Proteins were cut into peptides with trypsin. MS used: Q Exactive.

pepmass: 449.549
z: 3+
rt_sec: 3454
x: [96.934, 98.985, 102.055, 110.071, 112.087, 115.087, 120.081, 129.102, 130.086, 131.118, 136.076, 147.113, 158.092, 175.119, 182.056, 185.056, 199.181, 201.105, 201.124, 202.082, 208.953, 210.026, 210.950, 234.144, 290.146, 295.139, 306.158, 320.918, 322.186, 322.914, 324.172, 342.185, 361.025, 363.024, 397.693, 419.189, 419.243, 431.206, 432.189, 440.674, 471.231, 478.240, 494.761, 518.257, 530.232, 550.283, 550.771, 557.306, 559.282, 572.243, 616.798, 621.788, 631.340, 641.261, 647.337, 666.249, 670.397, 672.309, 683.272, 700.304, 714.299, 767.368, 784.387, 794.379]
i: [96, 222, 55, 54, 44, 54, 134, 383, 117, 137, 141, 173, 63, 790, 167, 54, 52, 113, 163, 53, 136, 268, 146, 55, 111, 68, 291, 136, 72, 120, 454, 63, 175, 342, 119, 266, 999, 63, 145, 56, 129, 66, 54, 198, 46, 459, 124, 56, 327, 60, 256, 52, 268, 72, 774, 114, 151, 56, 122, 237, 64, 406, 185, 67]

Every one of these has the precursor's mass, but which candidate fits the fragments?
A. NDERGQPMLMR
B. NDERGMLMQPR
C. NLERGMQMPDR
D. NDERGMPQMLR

A fits best. Series b and y, matched ions: 11 for A, 5 for B, 3 for C and 6 for D.

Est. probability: 99%
Peaks accounted for:
175.119,y1 +R
306.158,y2 +M
419.243,y3 +L
550.283,y4 +M
647.337,y5 +P
324.172,y5²⁺
494.761,y8²⁺ +RGQ
559.282,y9²⁺ +E
616.798,y10²⁺ +D
572.243,b5
700.304,b6 +Q
158.092,y1-NH3
550.771,y9-NH3²⁺
683.272,b6-NH3
202.082,a2
672.309,a6
342.185,int PML
471.231,int ERGQ
102.055,Imm-E
112.087,Imm-R-NH3